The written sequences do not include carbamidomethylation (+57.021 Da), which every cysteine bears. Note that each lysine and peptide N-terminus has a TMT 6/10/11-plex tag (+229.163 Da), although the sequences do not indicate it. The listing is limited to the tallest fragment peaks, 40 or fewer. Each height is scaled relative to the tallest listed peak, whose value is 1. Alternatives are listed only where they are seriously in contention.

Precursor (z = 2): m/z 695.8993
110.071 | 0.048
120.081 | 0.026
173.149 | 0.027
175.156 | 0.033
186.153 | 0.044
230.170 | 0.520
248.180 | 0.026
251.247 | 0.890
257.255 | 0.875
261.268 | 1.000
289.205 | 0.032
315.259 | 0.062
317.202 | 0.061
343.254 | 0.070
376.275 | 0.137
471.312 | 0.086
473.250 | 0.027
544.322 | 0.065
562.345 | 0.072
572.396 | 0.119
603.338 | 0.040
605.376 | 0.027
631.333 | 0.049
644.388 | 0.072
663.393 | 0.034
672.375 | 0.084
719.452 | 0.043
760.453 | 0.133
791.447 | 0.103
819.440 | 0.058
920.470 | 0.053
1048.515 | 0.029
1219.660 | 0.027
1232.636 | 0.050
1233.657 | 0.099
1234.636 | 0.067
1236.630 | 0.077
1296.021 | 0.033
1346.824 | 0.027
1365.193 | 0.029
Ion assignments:
  376.28 y1 +K
  562.35 y2 +W
  663.39 y3 +T
  760.45 y4 +P
  920.47 y5 +C
  1048.52 y6 +Q
  343.25 b1 +I
  471.31 b2 +Q
  631.33 b3 +C
  315.26 a1
  603.34 a3
  230.17 tag ion
Proposed sequence: IQCPTWK (90%)
PTMs: only the fixed ones
Precursor mass error: -0.3 ppm
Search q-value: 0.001
Protein match: Heat shock 70 kDa protein 12A (MGAL_10B064929, A0A8B6EAZ3)
Residues: 46-52
Taxon: Mytilus galloprovincialis
Observed mass: 1389.784 Da

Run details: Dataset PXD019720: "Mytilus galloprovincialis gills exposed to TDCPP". Sample species: Mytilus galloprovincialis. Experimental condition: run type: fraction series; material: gills; mixed conditions: control, solvent control (acetone) and TDCPP 10 µg/L at 7 and 28 days; extract: high pH reversed-phase peptide fraction; fraction: fraction 7. The sample was digested using trypsin. The peptides were measured on LTQ Orbitrap Elite.